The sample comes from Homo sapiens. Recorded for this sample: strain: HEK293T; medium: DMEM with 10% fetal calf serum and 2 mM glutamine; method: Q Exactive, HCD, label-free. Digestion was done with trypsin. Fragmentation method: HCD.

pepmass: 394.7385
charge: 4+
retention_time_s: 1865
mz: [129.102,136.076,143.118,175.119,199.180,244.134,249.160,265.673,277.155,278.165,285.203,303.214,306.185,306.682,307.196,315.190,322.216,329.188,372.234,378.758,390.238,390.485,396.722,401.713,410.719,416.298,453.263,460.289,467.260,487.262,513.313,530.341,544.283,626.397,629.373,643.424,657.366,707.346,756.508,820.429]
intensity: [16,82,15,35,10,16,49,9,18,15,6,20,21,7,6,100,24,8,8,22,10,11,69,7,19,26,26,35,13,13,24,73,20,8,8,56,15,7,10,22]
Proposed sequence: RKSDGIYIINLKR (prob. 0.99)
Monoisotopic mass: 1574.9257 Da | Precursor mass error: -0.5 ppm | Intensity explained: 70%
What each peak is:
y1	175.12
y2	303.21
y3	416.30
y4	530.34
y4(2+)	265.67
y5	643.42
y5(2+)	322.22
y6	756.51
y6(2+)	378.76
y7(2+)	460.29
y7(3+)	307.20
b2	285.20
b3	372.23
b4	487.26
b4(2+)	244.13
b5	544.28
b6	657.37
b6(2+)	329.19
b7	820.43
b7(2+)	410.72
b8(2+)	467.26
y4-NH3	513.31
y5-NH3	626.40
b7-H2O(2+)	401.71
a6	629.37
p-H2O(4+)	390.24
p-NH3(4+)	390.49
internal IY-CO	249.16
internal IY	277.16
Imm-Y	136.08